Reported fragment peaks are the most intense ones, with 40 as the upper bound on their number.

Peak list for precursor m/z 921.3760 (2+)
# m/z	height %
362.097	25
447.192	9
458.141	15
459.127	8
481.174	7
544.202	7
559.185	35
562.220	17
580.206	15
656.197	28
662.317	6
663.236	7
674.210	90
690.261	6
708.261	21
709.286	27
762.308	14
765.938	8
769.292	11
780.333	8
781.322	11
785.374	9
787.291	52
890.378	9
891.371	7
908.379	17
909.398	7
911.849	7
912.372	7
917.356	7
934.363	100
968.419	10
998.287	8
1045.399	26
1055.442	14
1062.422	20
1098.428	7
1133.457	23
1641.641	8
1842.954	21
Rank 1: TVMDDFAQFLDTC(+57.02)C(+47.98)K (fairly confident, 90%)
PTMs: carbamidomethylation on C13 and trioxidation on C14
Formula: C76H116N18O29S3
Theoretical neutral mass: 1840.7318 Da
Error: +3.1 ppm
Explained intensity: 73%
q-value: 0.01
Protein: Albumin (Alb, P07724)
Protein positions: 570-584
Species: Mus musculus
Measured neutral mass: 1840.737 Da
Order not shown by the fragments: T1-V2, M3-D4, C13-K15
Explained peaks:
934.36,y(7)+
674.21,y(5)+
787.29,y(6)+
559.19,y(4)+
656.20,y(5)-H2O+
709.29,b(6)+
1045.40,y(8)-NH3+
1133.46,y(9)+
1062.42,y(8)+
562.22,b(5)+
908.38,b(8)+
458.14,y(3)+
1055.44,b(9)+
762.31,b(7)-H2O+
769.29,y(6)-H2O+
890.38,b(8)-H2O+
447.19,b(4)+
780.33,b(7)+
1641.64,y(13)+
912.37,precursor-H2O++
544.20,b(5)-H2O+

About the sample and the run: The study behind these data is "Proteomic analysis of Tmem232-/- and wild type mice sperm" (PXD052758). Derived from Mus musculus. Experimental condition: material: sperm from caudal epididymis; time: 8 weeks old; multiplexed genotypes: Tmem232 knockout and wild type. The proteins underwent trypsin digestion. The instrument was timsTOF Pro. The peak lists were processed by MaxQuant, which moves fragments of known charge to their 1+ m/z.